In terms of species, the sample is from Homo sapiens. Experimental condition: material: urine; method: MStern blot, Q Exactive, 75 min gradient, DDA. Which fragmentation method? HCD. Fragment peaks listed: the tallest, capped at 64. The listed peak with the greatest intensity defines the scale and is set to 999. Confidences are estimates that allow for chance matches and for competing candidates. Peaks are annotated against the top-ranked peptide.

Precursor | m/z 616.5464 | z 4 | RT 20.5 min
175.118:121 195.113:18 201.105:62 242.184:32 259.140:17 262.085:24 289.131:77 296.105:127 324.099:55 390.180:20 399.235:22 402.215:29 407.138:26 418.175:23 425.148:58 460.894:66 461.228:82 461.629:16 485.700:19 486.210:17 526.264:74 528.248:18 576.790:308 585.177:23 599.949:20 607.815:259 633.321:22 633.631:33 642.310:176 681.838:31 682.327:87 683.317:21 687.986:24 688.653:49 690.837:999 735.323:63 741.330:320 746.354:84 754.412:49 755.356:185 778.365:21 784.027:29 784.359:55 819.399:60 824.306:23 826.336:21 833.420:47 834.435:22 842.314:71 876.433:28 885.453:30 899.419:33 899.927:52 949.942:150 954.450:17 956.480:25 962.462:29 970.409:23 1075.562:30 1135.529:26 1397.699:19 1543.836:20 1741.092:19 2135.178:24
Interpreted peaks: 175.118 [y1 +R] | 526.264 [y9 2+] | 576.790 [y10 2+ +T] | 642.310 [y11 2+ +M] | 690.837 [y12 2+ +P] | 460.894 [y12 3+] | 755.356 [y13 2+ +E] | 819.399 [y14 2+ +K] | 899.419 [y15 2+ +C(cam)] | 599.949 [y15 3+] | 949.942 [y16 2+ +T] | 633.631 [y16 3+] | 687.986 [y17 3+ +Y] | 741.330 [y18 3+ +C(cam)] | 784.027 [y19 3+ +K] | 242.184 [b2 +LK] | 402.215 [b3 +C(cam)] | 954.450 [b7] | 259.140 [y2-NH3] | 876.433 [y7-NH3] | 681.838 [y12-H2O 2+] | 682.327 [y12-NH3 2+] | 746.354 [y13-H2O 2+] | 262.085 [int(TC(cam))] | 289.131 [int(KC(cam))] | 296.105 [int(C(cam)Y-CO)] | 324.099 [int(C(cam)Y)] | 390.180 [int(TC(cam)K)] | 407.138 [int(C(cam)YT-H2O)] | 418.175 [int(C(cam)KE)] | 425.148 [int(C(cam)YT)] | 585.177 [int(C(cam)YTC(cam))] | 461.228 [y12 3+ isotope] | 784.359 [y19 3+ isotope] | 899.927 [y15 2+ isotope]
Shortlist:
1) LKC(cam)YTC(cam)KEPMTSASC(cam)RTITR	very high
Theoretical neutral mass: 2462.1538 Da
Explained intensity: 77%
Source protein: Secreted Ly-6/uPAR-related protein 1 (SLURP1, P55000)
Taxon: Homo sapiens
Measured neutral mass: 2462.156 Da
Residues the ladder does not order: S12-T19